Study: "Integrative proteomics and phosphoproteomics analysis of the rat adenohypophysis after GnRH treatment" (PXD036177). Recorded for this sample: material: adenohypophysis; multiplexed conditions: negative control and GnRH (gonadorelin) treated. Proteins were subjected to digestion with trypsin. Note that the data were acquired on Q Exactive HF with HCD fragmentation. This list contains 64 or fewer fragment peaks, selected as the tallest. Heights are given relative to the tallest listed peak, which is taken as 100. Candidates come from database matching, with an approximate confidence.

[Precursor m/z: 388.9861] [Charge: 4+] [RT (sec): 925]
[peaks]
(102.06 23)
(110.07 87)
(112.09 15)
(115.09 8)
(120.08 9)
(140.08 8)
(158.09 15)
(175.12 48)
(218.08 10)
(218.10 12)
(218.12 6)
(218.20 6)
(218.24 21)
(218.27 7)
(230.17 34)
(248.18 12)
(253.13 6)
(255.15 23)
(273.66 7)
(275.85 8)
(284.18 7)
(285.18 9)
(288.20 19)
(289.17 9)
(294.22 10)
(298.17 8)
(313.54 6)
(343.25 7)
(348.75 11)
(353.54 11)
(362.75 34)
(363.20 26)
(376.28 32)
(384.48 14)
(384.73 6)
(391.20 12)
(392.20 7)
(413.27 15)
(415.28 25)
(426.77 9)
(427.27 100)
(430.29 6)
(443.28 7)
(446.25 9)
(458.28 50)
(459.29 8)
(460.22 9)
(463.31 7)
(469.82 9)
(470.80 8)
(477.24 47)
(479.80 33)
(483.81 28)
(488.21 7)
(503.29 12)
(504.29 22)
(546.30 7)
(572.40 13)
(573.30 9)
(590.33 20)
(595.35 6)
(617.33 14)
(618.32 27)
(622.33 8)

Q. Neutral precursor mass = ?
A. Taking the proton mass 1.00728 off the m/z and then multiplying by 4 gives 1551.915 Da.

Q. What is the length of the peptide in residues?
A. 9 residues long.

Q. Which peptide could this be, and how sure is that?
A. {"(+229.16)-IDHETRPVK(+229.16)": "almost certain"}

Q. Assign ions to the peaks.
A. 102.06 [immonium E], 110.07 [immonium H], 112.09 [immonium R-NH3], 230.17 [tag ion], 289.17 [b3-H2O++], 298.17 [b3++], 343.25 [b1], 376.28 [y1], 384.48 [precursor-H2O++++], 384.73 [precursor-NH3++++], 415.28 [y5++], 430.29 [a2], 458.28 [b2], 470.80 [y6-H2O++], 479.80 [y6++], 572.40 [y3], 595.35 [b3]

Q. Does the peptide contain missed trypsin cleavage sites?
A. No missed sites.

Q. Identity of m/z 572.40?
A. m/z 572.40 represents y3, namely the last 3 residues (PVK), charge 1+.